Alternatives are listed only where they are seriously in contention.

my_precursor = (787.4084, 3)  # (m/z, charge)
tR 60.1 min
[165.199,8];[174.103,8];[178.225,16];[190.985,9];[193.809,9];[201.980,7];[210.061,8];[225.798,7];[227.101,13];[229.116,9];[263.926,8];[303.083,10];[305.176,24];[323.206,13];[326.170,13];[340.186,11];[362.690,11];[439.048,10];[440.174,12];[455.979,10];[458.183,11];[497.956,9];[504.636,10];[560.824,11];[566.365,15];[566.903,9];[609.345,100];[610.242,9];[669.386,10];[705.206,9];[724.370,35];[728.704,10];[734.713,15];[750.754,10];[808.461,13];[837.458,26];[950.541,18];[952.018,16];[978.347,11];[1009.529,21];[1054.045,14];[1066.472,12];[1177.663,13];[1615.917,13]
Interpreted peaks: [(229.116, "int EV"), (305.176, "y5 2+"), (326.170, "int LDP"), (340.186, "int PIE"), (362.690, "y6 2+"), (440.174, "b5-H2O"), (458.183, "b5"), (560.824, "y10 2+"), (609.345, "y5"), (724.370, "y6"), (734.713, "y21 3+"), (808.461, "y15 2+"), (837.458, "y7"), (950.541, "y8"), (952.018, "y18 2+"), (1009.529, "y19 2+"), (1066.472, "b11-H2O"), (1177.663, "y11"), (1615.917, "y15")]
Possible peptides:
- TGPSDSEAPIEVGGLLLDPISHR (probable)
Formula: C102H166N28O36
Monoisotopic mass: 2359.2020 Da
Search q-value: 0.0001
Precursor neutral mass: 2359.203 Da
Residues the ladder does not order: T1-G2, P3-S4, S6-A8, P9-V12, G14-L15, P19-R23

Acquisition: The enzyme used for digestion was trypsin. Instrument: Orbitrap Fusion Lumos; fragmentation: HCD.